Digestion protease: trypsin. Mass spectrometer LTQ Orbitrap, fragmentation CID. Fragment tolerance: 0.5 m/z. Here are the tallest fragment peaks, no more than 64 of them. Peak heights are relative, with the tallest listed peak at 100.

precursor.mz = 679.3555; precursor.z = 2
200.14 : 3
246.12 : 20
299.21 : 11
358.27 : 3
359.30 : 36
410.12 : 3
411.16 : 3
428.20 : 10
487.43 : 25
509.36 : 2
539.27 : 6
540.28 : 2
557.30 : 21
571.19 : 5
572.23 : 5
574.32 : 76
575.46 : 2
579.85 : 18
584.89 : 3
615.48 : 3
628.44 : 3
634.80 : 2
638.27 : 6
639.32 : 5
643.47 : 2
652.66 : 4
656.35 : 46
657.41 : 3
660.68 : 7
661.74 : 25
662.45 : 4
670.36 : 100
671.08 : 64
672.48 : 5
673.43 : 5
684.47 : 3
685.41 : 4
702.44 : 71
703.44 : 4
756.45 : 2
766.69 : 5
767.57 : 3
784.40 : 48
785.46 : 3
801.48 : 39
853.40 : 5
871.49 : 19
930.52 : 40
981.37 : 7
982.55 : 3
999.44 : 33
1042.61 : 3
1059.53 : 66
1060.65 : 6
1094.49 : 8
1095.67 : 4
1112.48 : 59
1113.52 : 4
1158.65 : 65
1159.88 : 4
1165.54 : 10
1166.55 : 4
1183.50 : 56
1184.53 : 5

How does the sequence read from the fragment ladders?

Precursor m/z = 679.3555, charge = 2+, neutral mass = 1356.696 Da.

y-ion series, C-terminus onward, starting at 19.018 (water plus a proton):
y2 246.12: +227.10 = a gap that may be A + R, or K/Q + V, or L/I + N (this step gives no order)
y3 359.30: +113.18 = L/I
y4 487.43: +128.13 = K/Q
y5 574.32: +86.89 = S
y6 702.44: +128.12 = K/Q
y7 801.48: +99.04 = V
y8 930.52: +129.04 = E
y9 1059.53: +129.01 = E
y10 1158.65: +99.12 = V
From the final y ion to the full peptide (MH+): 199.05 = a gap that may be A + K/Q (this step gives no order)

b series | from N-terminus | start H+ (1.007):
b2 200.14: +199.13 = a gap that may be A + K/Q (this step gives no order)
b3 299.21: +99.07 = V
b4 428.20: +128.99 = E
b5 557.30: +129.10 = E
b6 656.35: +99.05 = V
b7 784.40: +128.05 = K/Q
b8 871.49: +87.09 = S
b9 999.44: +127.95 = K/Q
b10 1112.48: +113.04 = L/I
b11 1183.50: +71.02 = A
Subtract the last b ion from the whole peptide (MH+, less water): 156.19 = R

What the steps support is (199.13 Da)VEEV(K/Q)S(K/Q)LAR; they leave the rest open. L = Leu or Ile.

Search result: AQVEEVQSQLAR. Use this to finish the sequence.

- AQ: calculated 199.096, observed 199.13
Whole peptide: calculated 1356.700 Da, measured 1356.696.

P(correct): 99%
What each peak is: [(246.12, "y2"), (359.30, "y3"), (487.43, "y4"), (574.32, "y5"), (702.44, "y6"), (801.48, "y7"), (930.52, "y8"), (1059.53, "y9"), (1158.65, "y10"), (579.85, "y10^2"), (200.14, "b2"), (299.21, "b3"), (428.20, "b4"), (557.30, "b5"), (656.35, "b6"), (784.40, "b7"), (871.49, "b8"), (999.44, "b9"), (1112.48, "b10"), (1183.50, "b11"), (684.47, "y6-H2O"), (685.41, "y6-NH3"), (1042.61, "y9-NH3"), (411.16, "b4-NH3"), (539.27, "b5-H2O"), (638.27, "b6-H2O"), (853.40, "b8-H2O"), (1094.49, "b10-H2O"), (1165.54, "b11-H2O"), (756.45, "a7"), (670.36, "prec-H2O^2"), (575.46, "y5 iso1"), (657.41, "b6 iso1"), (703.44, "y6 iso1"), (785.46, "b7 iso1"), (1060.65, "y9 iso1"), (1113.52, "b10 iso1"), (1184.53, "b11 iso1")]